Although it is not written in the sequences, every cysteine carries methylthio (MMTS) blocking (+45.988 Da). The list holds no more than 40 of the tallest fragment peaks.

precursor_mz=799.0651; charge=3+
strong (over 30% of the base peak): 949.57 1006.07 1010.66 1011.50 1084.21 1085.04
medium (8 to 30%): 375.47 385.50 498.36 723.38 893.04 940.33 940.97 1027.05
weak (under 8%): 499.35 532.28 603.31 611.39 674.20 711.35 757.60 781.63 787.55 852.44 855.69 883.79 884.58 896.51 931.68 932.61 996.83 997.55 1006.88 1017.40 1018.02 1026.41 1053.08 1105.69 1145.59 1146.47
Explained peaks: 385.50 [y3], 498.36 [b6 or y4], 611.39 [y5], 949.57 [b18²⁺ or y16²⁺], 1006.07 [b19²⁺]
Candidates, best first:
1) GQASPGNVGDLMYMFDTILPLR - 90%
PTMs: none
Elemental formula: C106H167N27O32S2
Bonds covered: 2 of 21
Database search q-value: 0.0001
Source protein: Large ribosomal subunit protein uL3m (BEMITA_LOCUS1005, A0A9N9ZXL1)
Taxon: Bemisia tabaci
Precursor neutral mass: 2394.173 Da

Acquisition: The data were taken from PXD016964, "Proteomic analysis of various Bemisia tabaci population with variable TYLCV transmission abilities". Sample origin: Bemisia tabaci. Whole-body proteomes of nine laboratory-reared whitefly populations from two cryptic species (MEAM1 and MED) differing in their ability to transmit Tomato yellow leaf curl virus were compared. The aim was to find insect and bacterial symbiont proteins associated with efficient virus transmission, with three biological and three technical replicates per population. Conditions of this sample: material: whole adult insects; medium: cotton seedlings. Protease for the digest: trypsin. Instrument | LTQ Orbitrap Velos. MS2 resolution: low (0.5 m/z tolerance).